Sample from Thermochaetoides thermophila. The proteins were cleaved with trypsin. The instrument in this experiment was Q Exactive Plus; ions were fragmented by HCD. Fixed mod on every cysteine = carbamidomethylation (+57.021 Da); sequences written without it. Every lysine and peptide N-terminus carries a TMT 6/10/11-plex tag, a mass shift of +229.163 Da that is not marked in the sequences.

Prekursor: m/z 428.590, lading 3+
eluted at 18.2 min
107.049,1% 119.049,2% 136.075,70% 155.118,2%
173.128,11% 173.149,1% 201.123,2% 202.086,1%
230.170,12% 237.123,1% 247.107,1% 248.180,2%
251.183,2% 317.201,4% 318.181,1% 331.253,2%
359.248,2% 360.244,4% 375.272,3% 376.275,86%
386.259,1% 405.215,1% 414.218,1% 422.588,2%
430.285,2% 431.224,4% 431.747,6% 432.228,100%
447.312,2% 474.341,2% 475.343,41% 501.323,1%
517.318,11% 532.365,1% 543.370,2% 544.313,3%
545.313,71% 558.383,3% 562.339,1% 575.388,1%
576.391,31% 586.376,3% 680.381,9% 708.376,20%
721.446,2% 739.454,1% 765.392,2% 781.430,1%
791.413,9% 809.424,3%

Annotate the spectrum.
imm. Y (136.075) | internal TV-CO (173.128) | internal TV (201.123) | cleaved tag (230.170) | b1 (317.201) | y1-NH3 (359.248) | y1 (376.275) | b2-H2O (414.218) | prec-H2O+++ (422.588) | b2 (432.228) | y2 (475.343) | a3 (517.318) | b3 (545.313) | y3-H2O (558.383) | y3 (576.391) | a4 (680.381) | b4 (708.376) | y4-H2O (721.446) | y4 (739.454) | a5 (781.430) | b5-H2O (791.413) | b5 (809.424)

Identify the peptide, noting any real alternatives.
SDLYTVK
Probability correct: 0.99

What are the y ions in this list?
y1, y2, y3 and y4.